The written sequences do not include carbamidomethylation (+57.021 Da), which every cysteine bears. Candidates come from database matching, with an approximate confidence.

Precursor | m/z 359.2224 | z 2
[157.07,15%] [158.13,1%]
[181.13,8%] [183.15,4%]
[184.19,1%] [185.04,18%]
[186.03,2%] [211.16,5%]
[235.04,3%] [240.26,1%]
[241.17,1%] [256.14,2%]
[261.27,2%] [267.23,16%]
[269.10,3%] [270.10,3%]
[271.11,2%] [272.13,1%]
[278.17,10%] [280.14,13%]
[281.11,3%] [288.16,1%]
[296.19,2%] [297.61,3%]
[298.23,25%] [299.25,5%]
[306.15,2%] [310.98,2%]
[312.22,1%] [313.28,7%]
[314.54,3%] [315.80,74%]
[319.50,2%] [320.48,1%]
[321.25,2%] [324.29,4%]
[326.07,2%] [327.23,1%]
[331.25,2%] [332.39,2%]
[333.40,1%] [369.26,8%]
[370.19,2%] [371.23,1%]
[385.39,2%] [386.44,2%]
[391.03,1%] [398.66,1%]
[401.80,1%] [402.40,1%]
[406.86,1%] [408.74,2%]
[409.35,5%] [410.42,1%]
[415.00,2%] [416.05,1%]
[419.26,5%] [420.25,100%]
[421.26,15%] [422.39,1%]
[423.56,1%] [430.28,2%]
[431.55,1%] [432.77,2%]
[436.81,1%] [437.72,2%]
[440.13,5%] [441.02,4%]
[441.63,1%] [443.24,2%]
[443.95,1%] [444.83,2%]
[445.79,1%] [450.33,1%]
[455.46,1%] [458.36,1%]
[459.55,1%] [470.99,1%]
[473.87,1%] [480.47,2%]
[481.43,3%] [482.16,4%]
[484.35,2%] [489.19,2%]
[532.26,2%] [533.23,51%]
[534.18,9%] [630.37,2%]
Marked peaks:
y1	181.13
y2	278.17
y4	420.25
y5	533.23
y5²⁺	267.23
y6²⁺	315.80
b2	185.04
b3	298.23
b4	369.26
y3-H2O	331.25
b3-H2O	280.14
a2	157.07
a3	270.10
b4 13C	370.19
y4 13C	421.26
y5 13C	534.18
Putative peptide: SPLAAPR[+6.0201]
Conf.: 99%
Modifications: a heavy SILAC label on R7 | Bonds covered: 6 of 6 | Protein match: Stalled ribosome sensor GCN1 (GCN1, Q92616) | Position in protein: 890-896 | Protein's organism: Homo sapiens | Precursor neutral mass: 716.430 Da | Stretches of unproven order: none

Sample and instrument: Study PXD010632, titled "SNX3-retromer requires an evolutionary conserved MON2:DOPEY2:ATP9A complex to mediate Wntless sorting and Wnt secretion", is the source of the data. Sample organism: Homo sapiens. Proteins were digested with trypsin. The mass spectrometer used was LTQ Orbitrap Velos, with CID as the fragmentation method. Low-resolution MS/MS; allow 0.5 m/z on fragment masses.